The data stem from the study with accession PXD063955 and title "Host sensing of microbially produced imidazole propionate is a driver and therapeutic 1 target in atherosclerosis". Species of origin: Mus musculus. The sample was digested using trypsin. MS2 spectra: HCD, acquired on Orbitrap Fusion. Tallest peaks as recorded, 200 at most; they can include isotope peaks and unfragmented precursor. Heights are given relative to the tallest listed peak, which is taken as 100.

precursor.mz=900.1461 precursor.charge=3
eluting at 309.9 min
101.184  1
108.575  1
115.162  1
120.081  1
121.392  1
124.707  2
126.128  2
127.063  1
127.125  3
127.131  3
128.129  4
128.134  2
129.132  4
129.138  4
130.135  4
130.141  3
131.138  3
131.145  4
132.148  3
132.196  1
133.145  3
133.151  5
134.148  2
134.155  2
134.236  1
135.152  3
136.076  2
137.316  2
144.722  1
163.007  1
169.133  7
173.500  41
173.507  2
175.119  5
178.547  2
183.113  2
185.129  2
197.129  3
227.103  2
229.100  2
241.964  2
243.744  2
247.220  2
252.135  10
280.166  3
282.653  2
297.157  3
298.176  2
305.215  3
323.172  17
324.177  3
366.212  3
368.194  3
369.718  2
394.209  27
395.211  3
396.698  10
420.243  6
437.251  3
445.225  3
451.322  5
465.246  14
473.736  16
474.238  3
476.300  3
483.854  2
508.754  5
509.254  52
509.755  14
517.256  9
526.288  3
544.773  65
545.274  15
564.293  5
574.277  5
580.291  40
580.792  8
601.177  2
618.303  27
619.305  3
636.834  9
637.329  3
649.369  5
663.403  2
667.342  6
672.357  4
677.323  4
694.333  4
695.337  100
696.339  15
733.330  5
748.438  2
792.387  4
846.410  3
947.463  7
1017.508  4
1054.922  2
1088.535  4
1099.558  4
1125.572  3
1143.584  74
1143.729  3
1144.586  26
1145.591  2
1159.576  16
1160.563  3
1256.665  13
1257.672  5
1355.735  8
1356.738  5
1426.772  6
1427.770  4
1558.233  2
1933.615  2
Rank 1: (+304.21)-N(+0.98)SGMPPGAAAIAVLPVTLDTPMNR, probability 0.99
Modifications: a TMTpro tag on the N-terminus and deamidation on N1
Precursor mass error: +0.4 ppm
Bonds covered: 17 of 23
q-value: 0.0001
Protein match: Dihydropteridine reductase (Qdpr, Q8BVI4)
Residues: 165-188
Protein's organism: Mus musculus
Measured neutral mass: 2697.416 Da
Residues whose order the peaks leave open: S2-G3, P6-A8, P15-V16, P21-N23
Peaks accounted for: b4 (695.34), y10 (1143.58), y5 (618.30), internal PPGAA (394.21), y10+i (1144.59), internal PPGA (323.17), b10 (1159.58), b4+i (696.34), internal PPGAAA (465.25), y11 (1256.67), internal PPG (252.14), y4 (517.26), y12 (1355.74), internal PV-CO (169.13), y8 (947.46), a4 (667.34), b1 (420.24), y13 (1426.77), y12+i (1356.74), y6 (733.33), y11+i (1257.67), tag reporter (133.15), y1 (175.12), b3 (564.29), b9 (1088.54), tag reporter (128.13), y13+i (1427.77), tag reporter (130.14), tag reporter (131.15), tag reporter (129.14), b5 (792.39), b8 (1017.51), tag reporter (129.13), b4-H2O (677.32), tag reporter (131.14), tag reporter (127.13), tag reporter (132.15), tag reporter (133.15), y5+i (619.31), cleaved tag (305.22), tag reporter (130.14), internal PVTLD (526.29), internal PVT-H2O (280.17), internal PV (197.13), internal PGAA (297.16), internal PPGA+i (324.18), y10-H2O (1125.57), tag reporter (135.15), internal PGAAA (368.19), y7 (846.41), tag reporter (127.13), internal PPGAA+i (395.21), internal MP (229.10), internal PVT (298.18), tag reporter (134.16), y10+2i (1145.59), tag reporter (126.13), tag reporter (128.13), tag reporter (134.15), internal AI (185.13)